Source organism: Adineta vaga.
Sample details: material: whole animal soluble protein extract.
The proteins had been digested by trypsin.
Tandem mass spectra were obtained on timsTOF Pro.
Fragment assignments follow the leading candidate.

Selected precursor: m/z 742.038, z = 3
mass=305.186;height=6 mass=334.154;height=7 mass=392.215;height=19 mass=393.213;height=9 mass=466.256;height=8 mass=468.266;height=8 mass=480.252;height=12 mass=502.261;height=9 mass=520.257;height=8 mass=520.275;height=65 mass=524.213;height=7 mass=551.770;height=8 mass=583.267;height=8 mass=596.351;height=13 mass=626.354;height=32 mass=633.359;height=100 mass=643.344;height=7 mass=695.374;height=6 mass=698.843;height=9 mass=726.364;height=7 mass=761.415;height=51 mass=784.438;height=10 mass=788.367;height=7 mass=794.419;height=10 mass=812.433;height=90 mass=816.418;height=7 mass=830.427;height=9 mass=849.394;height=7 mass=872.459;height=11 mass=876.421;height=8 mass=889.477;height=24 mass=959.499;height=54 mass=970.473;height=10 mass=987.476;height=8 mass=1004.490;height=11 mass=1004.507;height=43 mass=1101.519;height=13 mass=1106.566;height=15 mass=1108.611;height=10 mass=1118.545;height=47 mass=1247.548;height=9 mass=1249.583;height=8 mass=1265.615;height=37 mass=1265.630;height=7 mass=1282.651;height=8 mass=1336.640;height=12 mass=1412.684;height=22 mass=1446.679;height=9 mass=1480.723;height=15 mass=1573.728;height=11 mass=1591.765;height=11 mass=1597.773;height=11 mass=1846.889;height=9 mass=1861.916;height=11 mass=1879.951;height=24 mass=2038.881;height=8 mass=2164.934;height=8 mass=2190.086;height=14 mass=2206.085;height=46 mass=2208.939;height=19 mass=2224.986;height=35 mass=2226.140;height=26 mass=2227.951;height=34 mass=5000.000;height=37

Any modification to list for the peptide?
No, none.

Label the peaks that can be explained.
305.186 y3+, 392.215 y4+, 520.275 y5+, 633.359 y6+, 761.415 y7+, 889.477 y8+, 1004.507 y9+, 1118.545 y10+, 1265.615 y11+, 1412.684 y12+, 1879.951 y16+, 626.354 b6+, 812.433 b7+, 959.499 b8+, 480.252 b8++, 1106.566 b9+, 1591.765 b13+, 502.261 y5-H2O+, 872.459 y8-NH3+, 987.476 y9-NH3+, 1101.519 y10-NH3+, 1861.916 y16-H2O+, 794.419 b7-H2O+, 1446.679 b12-NH3+, 784.438 a7+, 334.154 int WF, 468.266 int PIAW, 524.213 int FFND

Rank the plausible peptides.
  TDKPIAWFFNDQQIQSGTK (0.99)

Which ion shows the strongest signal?
m/z 633.359 represents y6+, namely the last 6 residues (IQSGTK), charge 1+.